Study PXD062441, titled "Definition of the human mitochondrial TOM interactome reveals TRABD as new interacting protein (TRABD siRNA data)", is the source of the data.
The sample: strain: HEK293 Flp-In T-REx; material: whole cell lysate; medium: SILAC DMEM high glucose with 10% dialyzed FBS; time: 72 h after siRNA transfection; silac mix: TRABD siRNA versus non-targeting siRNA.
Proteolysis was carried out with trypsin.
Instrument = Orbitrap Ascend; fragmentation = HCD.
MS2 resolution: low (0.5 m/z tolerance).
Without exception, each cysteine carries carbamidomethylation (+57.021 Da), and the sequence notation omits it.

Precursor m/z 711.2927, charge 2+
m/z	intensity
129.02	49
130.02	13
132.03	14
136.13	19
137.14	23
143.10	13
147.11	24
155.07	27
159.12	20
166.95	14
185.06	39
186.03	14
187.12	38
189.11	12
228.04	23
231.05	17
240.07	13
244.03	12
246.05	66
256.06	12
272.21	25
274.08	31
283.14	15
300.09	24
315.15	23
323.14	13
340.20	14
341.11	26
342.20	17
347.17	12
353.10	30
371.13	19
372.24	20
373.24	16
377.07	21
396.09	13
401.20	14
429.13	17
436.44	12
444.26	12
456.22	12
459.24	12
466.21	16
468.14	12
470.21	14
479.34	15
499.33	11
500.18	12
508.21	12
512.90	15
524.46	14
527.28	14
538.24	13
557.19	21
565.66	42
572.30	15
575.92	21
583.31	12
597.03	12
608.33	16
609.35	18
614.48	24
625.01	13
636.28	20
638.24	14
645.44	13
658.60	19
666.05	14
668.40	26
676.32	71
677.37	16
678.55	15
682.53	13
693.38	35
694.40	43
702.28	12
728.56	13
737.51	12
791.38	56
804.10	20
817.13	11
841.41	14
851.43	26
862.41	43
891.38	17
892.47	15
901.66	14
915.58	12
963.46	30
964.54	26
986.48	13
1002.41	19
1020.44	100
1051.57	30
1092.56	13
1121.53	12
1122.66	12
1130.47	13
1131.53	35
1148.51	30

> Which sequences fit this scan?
{"SWQGTADGGMMDR(+10.01)": "99%"}

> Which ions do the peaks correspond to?
  1020.44 y_10
  676.32 y_6
  246.05 a_2
  791.38 y_7
  862.41 y_8
  185.06 y_1
  1131.53 y_11-NH3
  274.08 b_2
  1148.51 y_11
  963.46 y_9
  300.09 y_2
  159.12 imm. W
  1002.41 y_10-H2O
  677.37 y_6 13C
  283.14 y_2-NH3
  1130.47 y_11-H2O
  702.28 p-H2O^2
  459.24 b_4
  256.06 b_2-H2O

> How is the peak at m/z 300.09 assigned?
m/z 300.09 is due to y_2, that is, the last 2 residues (DR), charge 1+.

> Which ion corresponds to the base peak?
The peak at m/z 1020.44 comes from y_10, that is, the last 10 residues (GTADGGMMDR), charge 1+.